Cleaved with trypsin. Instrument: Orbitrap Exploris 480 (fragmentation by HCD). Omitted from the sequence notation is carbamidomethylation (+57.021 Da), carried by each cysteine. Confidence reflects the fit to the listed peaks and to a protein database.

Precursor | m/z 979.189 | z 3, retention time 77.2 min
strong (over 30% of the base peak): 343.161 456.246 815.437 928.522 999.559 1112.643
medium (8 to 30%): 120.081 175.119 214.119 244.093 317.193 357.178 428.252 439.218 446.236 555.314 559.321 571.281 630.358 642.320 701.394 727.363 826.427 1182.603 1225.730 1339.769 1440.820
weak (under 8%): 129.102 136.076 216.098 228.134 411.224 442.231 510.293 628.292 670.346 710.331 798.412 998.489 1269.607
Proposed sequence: VNEIVDGVENIANQTNLLALNAAIEAAR (confidence 99%)
PTMs: none
Formula: C125H211N37O44
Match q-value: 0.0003
Precursor neutral mass: 2934.545 Da
Order not fixed by the main ion series: V1-N2, E9-I11, A12-Q14
Fragment annotation: {"y1+": 175.119, "b2+": 214.119, "internal TN": 216.098, "internal NI": 228.134, "internal NE": 244.093, "y3+": 317.193, "b3+": 343.161, "internal NEI": 357.178, "a4+": 428.252, "b4-NH3+": 439.218, "y4+": 446.236, "b4+": 456.246, "b5+": 555.314, "y5+": 559.321, "y6+": 630.358, "b6+": 670.346, "y7+": 701.394, "b7-NH3+": 710.331, "b7+": 727.363, "y8-NH3+": 798.412, "y8+": 815.437, "b8+": 826.427, "y9+": 928.522, "y10+": 999.559, "y11+": 1112.643, "b11+": 1182.603, "y12+": 1225.730, "y13+": 1339.769, "y14+": 1440.820}